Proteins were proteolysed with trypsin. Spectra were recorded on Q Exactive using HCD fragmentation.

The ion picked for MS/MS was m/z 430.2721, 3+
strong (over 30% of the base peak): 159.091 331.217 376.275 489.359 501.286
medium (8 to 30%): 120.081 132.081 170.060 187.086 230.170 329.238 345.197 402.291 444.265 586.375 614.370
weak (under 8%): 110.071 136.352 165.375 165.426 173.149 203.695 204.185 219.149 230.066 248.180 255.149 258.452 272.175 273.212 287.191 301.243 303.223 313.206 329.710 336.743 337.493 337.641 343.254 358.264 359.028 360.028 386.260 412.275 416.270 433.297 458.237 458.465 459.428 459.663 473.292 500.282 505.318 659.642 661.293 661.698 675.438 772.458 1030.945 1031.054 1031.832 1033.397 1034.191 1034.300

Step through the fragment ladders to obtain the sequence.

For precursor m/z 430.2721 and charge 3+: neutral mass 1287.794 Da.

The y series is read from the C-terminus and starts from water plus a proton (19.018):
y1 376.275: +357.257 = K(+229.16)
y2 489.359: +113.084 = L/I
y3 675.438: +186.079 = W
Gap between the last y ion and the whole peptide (MH+): 613.36 = a gap that this step does not resolve

From the N-terminus, the b series, with one proton (1.007) as its origin:
b1 345.197: +344.190 = D with the terminal +229.16
b2 444.265: +99.068 = V
b3 501.286: +57.021 = G
b4 614.370: +113.084 = L/I
Remaining mass between the last b ion and MH+ - H2O: 656.42 = a gap that this step does not resolve

With a calculated mass of 1287.796 Da, [TMT6plex]-DVGIWLK[TMT6plex] is the matched peptide. Caveat: nothing in these steps tells L from I.

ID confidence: 95%
Fragment annotation: 159.091 -> imm. W | 501.286 -> b(3) | 376.275 -> y(1) | 489.359 -> y(2) | 614.370 -> b(4) | 230.170 -> tag ion | 586.375 -> a(4) | 345.197 -> b(1) | 444.265 -> b(2) | 675.438 -> y(3) | 416.270 -> a(2) | 329.710 -> y(3)-NH3++ | 358.264 -> y(1)-H2O | 473.292 -> a(3)